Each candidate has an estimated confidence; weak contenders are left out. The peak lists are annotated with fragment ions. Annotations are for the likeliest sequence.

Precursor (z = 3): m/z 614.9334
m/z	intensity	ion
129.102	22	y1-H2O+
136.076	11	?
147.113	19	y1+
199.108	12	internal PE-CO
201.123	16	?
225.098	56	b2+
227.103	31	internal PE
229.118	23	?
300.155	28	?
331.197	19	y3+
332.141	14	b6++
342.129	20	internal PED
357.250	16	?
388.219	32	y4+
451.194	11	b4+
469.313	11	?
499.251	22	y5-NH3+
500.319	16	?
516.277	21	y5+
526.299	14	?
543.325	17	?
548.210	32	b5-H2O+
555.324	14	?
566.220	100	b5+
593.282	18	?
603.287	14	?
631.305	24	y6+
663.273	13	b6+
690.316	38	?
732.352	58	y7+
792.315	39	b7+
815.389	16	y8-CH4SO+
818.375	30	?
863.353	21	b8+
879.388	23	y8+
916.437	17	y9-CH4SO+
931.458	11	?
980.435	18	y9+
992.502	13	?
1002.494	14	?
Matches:
  HSPEDPEATM(+15.99)TDQGPSK (very strong, 99%)
Elemental formula: C74H115N21O32S
Theoretical neutral mass: 1841.7738 Da
Precursor error: +2.5 ppm
Bonds covered: 13 of 16
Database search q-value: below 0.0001
Precursor neutral mass: 1841.778 Da
Stretches of unproven order: H1-S2, P3-E4, P15-S16

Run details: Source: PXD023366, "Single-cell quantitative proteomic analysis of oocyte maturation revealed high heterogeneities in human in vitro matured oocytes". Sample source (organism): Homo sapiens. Experimental condition: material: oocyte (single cell); time: metaphase II; treatment: in vitro maturation. Cleavage enzyme: trypsin. MS instrument: Q Exactive HF | fragmentation: HCD.